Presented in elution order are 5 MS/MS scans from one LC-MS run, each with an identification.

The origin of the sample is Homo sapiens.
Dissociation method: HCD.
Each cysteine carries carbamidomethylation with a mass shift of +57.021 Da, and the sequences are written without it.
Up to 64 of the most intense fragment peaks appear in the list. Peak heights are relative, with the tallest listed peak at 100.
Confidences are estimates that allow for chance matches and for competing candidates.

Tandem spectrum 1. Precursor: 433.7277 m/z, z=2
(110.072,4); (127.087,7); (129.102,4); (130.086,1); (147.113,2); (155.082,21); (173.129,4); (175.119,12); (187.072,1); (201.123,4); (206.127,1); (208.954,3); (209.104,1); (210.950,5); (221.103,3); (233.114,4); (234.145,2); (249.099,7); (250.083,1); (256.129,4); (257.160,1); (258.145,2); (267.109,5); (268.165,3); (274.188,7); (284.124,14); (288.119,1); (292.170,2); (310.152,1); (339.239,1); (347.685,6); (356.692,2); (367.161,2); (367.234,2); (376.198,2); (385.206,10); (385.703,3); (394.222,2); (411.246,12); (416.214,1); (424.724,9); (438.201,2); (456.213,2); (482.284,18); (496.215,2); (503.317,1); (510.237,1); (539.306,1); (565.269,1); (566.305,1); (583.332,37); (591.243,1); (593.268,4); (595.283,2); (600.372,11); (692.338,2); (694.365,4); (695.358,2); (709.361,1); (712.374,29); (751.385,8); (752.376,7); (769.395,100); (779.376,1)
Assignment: PGETAHVR (confidence 0.99)
Fragment ions:
(110.072,4) "immonium H"; (127.087,7) "a2"; (129.102,4) "none"; (130.086,1) "none"; (147.113,2) "none"; (155.082,21) "b2"; (173.129,4) "none"; (175.119,12) "y1"; (187.072,1) "GE internal"; (201.123,4) "none"; (206.127,1) "none"; (208.954,3) "none"; (209.104,1) "AH internal"; (210.950,5) "none"; (221.103,3) "none"; (233.114,4) "none"; (234.145,2) "none"; (249.099,7) "none"; (250.083,1) "none"; (256.129,4) "a3"; (257.160,1) "y2-NH3"; (258.145,2) "none"; (267.109,5) "none"; (268.165,3) "none"; (274.188,7) "y2"; (284.124,14) "b3"; (288.119,1) "GET internal"; (292.170,2) "y5(2+)"; (310.152,1) "TAH internal"; (339.239,1) "none"; (347.685,6) "y6-H2O(2+)"; (356.692,2) "y6(2+)"; (367.161,2) "b4-H2O"; (367.234,2) "none"; (376.198,2) "y7-H2O(2+)"; (385.206,10) "none"; (385.703,3) "none"; (394.222,2) "y3-NH3"; (411.246,12) "y3"; (416.214,1) "none"; (424.724,9) "prec-H2O(2+)"; (438.201,2) "b5-H2O"; (456.213,2) "b5"; (482.284,18) "y4"; (496.215,2) "none"; (503.317,1) "none"; (510.237,1) "none"; (539.306,1) "none"; (565.269,1) "none"; (566.305,1) "y5-NH3"; (583.332,37) "y5"; (591.243,1) "none"; (593.268,4) "b6"; (595.283,2) "none"; (600.372,11) "none"; (692.338,2) "b7"; (694.365,4) "y6-H2O"; (695.358,2) "none"; (709.361,1) "none"; (712.374,29) "y6"; (751.385,8) "y7-H2O"; (752.376,7) "y7-NH3"; (769.395,100) "y7"; (779.376,1) "none"

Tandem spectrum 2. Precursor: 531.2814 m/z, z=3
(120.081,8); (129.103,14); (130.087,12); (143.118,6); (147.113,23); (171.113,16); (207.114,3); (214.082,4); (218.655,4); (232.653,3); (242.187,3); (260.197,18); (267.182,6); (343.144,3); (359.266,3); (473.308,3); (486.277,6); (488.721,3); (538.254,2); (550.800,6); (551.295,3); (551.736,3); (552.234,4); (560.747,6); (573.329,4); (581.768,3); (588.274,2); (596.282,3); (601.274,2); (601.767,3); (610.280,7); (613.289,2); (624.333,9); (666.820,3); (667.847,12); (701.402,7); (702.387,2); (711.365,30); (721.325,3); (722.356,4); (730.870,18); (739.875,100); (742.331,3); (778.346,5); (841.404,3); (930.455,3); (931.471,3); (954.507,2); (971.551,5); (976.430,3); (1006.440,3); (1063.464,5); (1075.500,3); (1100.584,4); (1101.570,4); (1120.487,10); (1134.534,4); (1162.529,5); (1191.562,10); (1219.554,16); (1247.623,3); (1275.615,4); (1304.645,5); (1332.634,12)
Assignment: IGSSFENRPMNVLK (confidence 0.99)
Fragment ions:
(120.081,8) "immonium F"; (129.103,14) "y1-H2O"; (130.087,12) "y1-NH3"; (143.118,6) "a2"; (147.113,23) "y1"; (171.113,16) "b2"; (207.114,3) "none"; (214.082,4) "none"; (218.655,4) "none"; (232.653,3) "none"; (242.187,3) "y2-H2O"; (260.197,18) "y2"; (267.182,6) "none"; (343.144,3) "PMN internal"; (359.266,3) "y3"; (473.308,3) "y4"; (486.277,6) "y8(2+)"; (488.721,3) "none"; (538.254,2) "none"; (550.800,6) "y9(2+)"; (551.295,3) "none"; (551.736,3) "none"; (552.234,4) "none"; (560.747,6) "none"; (573.329,4) "none"; (581.768,3) "none"; (588.274,2) "none"; (596.282,3) "none"; (601.274,2) "none"; (601.767,3) "none"; (610.280,7) "none"; (613.289,2) "none"; (624.333,9) "y10(2+)"; (666.820,3) "b12(2+)"; (667.847,12) "y11(2+)"; (701.402,7) "y6"; (702.387,2) "none"; (711.365,30) "y12(2+)"; (721.325,3) "none"; (722.356,4) "none"; (730.870,18) "y13-H2O(2+)"; (739.875,100) "y13(2+)"; (742.331,3) "none"; (778.346,5) "none"; (841.404,3) "none"; (930.455,3) "none"; (931.471,3) "none"; (954.507,2) "none"; (971.551,5) "y8"; (976.430,3) "none"; (1006.440,3) "none"; (1063.464,5) "none"; (1075.500,3) "none"; (1100.584,4) "y9"; (1101.570,4) "none"; (1120.487,10) "none"; (1134.534,4) "none"; (1162.529,5) "none"; (1191.562,10) "none"; (1219.554,16) "none"; (1247.623,3) "none"; (1275.615,4) "none"; (1304.645,5) "a12"; (1332.634,12) "b12"

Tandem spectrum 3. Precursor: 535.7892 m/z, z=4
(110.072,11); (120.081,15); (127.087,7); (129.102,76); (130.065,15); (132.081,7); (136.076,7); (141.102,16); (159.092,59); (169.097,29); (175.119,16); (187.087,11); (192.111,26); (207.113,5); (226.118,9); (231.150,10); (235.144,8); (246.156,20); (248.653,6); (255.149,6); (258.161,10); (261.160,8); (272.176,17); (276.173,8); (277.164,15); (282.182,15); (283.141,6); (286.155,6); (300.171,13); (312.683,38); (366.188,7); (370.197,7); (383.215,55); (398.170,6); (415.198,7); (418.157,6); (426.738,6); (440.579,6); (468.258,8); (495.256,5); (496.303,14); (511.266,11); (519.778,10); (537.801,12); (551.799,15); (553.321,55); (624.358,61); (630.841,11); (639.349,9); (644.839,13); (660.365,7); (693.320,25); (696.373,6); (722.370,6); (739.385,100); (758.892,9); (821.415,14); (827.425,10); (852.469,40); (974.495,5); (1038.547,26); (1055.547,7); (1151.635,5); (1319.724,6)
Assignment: KFSTGGDKPAIWLDAGIHAR (confidence 0.99)
Fragment ions:
(110.072,11) "immonium H"; (120.081,15) "immonium F"; (127.087,7) "none"; (129.102,76) "none"; (130.065,15) "none"; (132.081,7) "none"; (136.076,7) "none"; (141.102,16) "PA-CO internal"; (159.092,59) "immonium W"; (169.097,29) "PA internal"; (175.119,16) "y1"; (187.087,11) "none"; (192.111,26) "y3(2+)"; (207.113,5) "none"; (226.118,9) "none"; (231.150,10) "none"; (235.144,8) "none"; (246.156,20) "y2"; (248.653,6) "y4(2+)"; (255.149,6) "none"; (258.161,10) "b2-H2O"; (261.160,8) "none"; (272.176,17) "IW-CO internal"; (276.173,8) "b2"; (277.164,15) "y5(2+)"; (282.182,15) "PAI internal"; (283.141,6) "none"; (286.155,6) "none"; (300.171,13) "IW internal"; (312.683,38) "y6(2+)"; (366.188,7) "y3-NH3"; (370.197,7) "y7(2+)"; (383.215,55) "y3"; (398.170,6) "none"; (415.198,7) "WLD internal"; (418.157,6) "none"; (426.738,6) "y8(2+)"; (440.579,6) "y12(3+)"; (468.258,8) "PAIW internal"; (495.256,5) "b10(2+)"; (496.303,14) "y4"; (511.266,11) "y9-NH3(2+)"; (519.778,10) "y9(2+)"; (537.801,12) "none"; (551.799,15) "b11(2+)"; (553.321,55) "y5"; (624.358,61) "y6"; (630.841,11) "none"; (639.349,9) "none"; (644.839,13) "b12(2+)"; (660.365,7) "y12(2+)"; (693.320,25) "b7"; (696.373,6) "PAIWLD internal"; (722.370,6) "none"; (739.385,100) "y7"; (758.892,9) "b14(2+)"; (821.415,14) "b8"; (827.425,10) "none"; (852.469,40) "y8"; (974.495,5) "none"; (1038.547,26) "y9"; (1055.547,7) "none"; (1151.635,5) "y10"; (1319.724,6) "y12"

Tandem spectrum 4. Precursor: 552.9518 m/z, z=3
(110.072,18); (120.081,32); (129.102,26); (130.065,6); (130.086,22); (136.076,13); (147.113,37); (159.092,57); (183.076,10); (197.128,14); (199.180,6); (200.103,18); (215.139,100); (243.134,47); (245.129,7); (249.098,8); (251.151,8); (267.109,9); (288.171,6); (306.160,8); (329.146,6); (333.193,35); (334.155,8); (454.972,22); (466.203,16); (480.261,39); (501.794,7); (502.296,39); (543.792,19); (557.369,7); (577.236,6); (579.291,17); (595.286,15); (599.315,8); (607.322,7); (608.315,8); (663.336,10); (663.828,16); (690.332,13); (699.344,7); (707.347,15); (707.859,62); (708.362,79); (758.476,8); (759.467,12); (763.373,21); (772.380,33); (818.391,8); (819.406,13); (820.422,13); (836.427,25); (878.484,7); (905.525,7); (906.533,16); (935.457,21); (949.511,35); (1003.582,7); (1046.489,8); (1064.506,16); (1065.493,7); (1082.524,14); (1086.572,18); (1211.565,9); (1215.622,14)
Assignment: LEAQEHLQLDFWK (confidence 0.99)
Fragment ions:
(110.072,18) "immonium H"; (120.081,32) "immonium F"; (129.102,26) "y1-H2O"; (130.065,6) "none"; (130.086,22) "y1-NH3"; (136.076,13) "none"; (147.113,37) "y1"; (159.092,57) "immonium W"; (183.076,10) "none"; (197.128,14) "none"; (199.180,6) "none"; (200.103,18) "AQ internal"; (215.139,100) "a2"; (243.134,47) "b2"; (245.129,7) "none"; (249.098,8) "EH-H2O internal"; (251.151,8) "HL internal"; (267.109,9) "EH internal"; (288.171,6) "none"; (306.160,8) "FW-CO internal"; (329.146,6) "EAQ internal"; (333.193,35) "y2"; (334.155,8) "FW internal"; (454.972,22) "none"; (466.203,16) "AQEH internal"; (480.261,39) "y3"; (501.794,7) "none"; (502.296,39) "none"; (543.792,19) "y8(2+)"; (557.369,7) "none"; (577.236,6) "none"; (579.291,17) "none"; (595.286,15) "y4"; (599.315,8) "y9-H2O(2+)"; (607.322,7) "none"; (608.315,8) "y9(2+)"; (663.336,10) "y10-H2O(2+)"; (663.828,16) "y10-NH3(2+)"; (690.332,13) "none"; (699.344,7) "y11-NH3(2+)"; (707.347,15) "none"; (707.859,62) "y11(2+)"; (708.362,79) "y5"; (758.476,8) "none"; (759.467,12) "none"; (763.373,21) "y12-H2O(2+)"; (772.380,33) "y12(2+)"; (818.391,8) "none"; (819.406,13) "y6-NH3"; (820.422,13) "none"; (836.427,25) "y6"; (878.484,7) "none"; (905.525,7) "none"; (906.533,16) "none"; (935.457,21) "none"; (949.511,35) "y7"; (1003.582,7) "none"; (1046.489,8) "none"; (1064.506,16) "none"; (1065.493,7) "none"; (1082.524,14) "none"; (1086.572,18) "y8"; (1211.565,9) "none"; (1215.622,14) "y9"

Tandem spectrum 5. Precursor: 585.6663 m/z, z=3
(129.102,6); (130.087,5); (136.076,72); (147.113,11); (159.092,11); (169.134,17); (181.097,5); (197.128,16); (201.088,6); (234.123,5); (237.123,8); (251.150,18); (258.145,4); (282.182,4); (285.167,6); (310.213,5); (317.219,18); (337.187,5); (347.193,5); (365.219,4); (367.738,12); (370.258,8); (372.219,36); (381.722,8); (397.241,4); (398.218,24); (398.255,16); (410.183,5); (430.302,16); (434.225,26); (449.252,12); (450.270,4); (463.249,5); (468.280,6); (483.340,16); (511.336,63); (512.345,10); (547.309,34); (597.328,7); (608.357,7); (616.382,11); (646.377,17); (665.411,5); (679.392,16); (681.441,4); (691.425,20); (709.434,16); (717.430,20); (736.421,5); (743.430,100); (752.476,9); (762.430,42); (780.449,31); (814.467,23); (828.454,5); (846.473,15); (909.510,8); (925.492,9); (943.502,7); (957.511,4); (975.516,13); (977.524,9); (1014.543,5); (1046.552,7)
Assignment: RQILPTAEETWLGLK (confidence 0.99)
Fragment ions:
(129.102,6) "y1-H2O"; (130.087,5) "y1-NH3"; (136.076,72) "none"; (147.113,11) "y1"; (159.092,11) "immonium W"; (169.134,17) "none"; (181.097,5) "none"; (197.128,16) "none"; (201.088,6) "none"; (234.123,5) "none"; (237.123,8) "none"; (251.150,18) "none"; (258.145,4) "none"; (282.182,4) "none"; (285.167,6) "b2"; (310.213,5) "none"; (317.219,18) "y3"; (337.187,5) "none"; (347.193,5) "none"; (365.219,4) "none"; (367.738,12) "none"; (370.258,8) "a3"; (372.219,36) "none"; (381.722,8) "none"; (397.241,4) "none"; (398.218,24) "none"; (398.255,16) "b3"; (410.183,5) "none"; (430.302,16) "y4"; (434.225,26) "none"; (449.252,12) "none"; (450.270,4) "none"; (463.249,5) "none"; (468.280,6) "none"; (483.340,16) "a4"; (511.336,63) "b4"; (512.345,10) "none"; (547.309,34) "none"; (597.328,7) "none"; (608.357,7) "none"; (616.382,11) "y5"; (646.377,17) "none"; (665.411,5) "none"; (679.392,16) "none"; (681.441,4) "a6"; (691.425,20) "b6-H2O"; (709.434,16) "b6"; (717.430,20) "y6"; (736.421,5) "none"; (743.430,100) "none"; (752.476,9) "none"; (762.430,42) "none"; (780.449,31) "none"; (814.467,23) "none"; (828.454,5) "y7-H2O"; (846.473,15) "y7"; (909.510,8) "b8"; (925.492,9) "none"; (943.502,7) "none"; (957.511,4) "y8-H2O"; (975.516,13) "y8"; (977.524,9) "none"; (1014.543,5) "none"; (1046.552,7) "y9"